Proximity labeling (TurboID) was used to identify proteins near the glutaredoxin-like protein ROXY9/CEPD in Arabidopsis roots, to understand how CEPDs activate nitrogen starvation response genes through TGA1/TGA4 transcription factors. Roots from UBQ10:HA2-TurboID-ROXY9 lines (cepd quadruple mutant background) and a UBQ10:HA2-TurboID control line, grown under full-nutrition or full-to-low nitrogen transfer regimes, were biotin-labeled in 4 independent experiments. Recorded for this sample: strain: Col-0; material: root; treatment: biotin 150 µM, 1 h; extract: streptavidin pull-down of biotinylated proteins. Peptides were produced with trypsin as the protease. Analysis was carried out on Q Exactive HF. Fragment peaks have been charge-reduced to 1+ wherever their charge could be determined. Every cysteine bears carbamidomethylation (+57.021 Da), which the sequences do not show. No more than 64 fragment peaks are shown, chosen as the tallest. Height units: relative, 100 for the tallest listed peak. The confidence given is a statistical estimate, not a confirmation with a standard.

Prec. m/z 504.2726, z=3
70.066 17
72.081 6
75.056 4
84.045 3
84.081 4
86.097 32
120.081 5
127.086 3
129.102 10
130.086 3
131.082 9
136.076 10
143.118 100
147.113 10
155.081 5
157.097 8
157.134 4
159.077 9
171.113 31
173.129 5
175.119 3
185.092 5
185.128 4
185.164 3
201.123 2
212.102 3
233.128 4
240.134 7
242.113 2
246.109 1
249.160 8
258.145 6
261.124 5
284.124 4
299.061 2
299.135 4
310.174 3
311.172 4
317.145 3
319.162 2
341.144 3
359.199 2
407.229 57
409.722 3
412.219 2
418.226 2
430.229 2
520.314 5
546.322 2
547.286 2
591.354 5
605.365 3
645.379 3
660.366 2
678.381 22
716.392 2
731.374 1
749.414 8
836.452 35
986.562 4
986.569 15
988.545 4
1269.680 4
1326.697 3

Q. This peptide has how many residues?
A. 15 residues in total.

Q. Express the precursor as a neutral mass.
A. Take the m/z, subtract 1.00728, multiply what remains by 3, and you get 1509.796 Da.

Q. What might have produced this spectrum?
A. SPGPGEPPFVKVGDK
Probability: 90%

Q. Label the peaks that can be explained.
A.
70.066 Imm-P
72.081 Imm-V
84.045 Imm-E-H2O
84.081 Imm-K-NH3
120.081 Imm-F
129.102 y1-H2O
130.086 y1-NH3
147.113 y1
157.097 a2
185.092 b2
242.113 b3
319.162 y3
418.226 y4
546.322 y5
547.286 b11²⁺
986.569 y9
1269.680 y12
1326.697 y13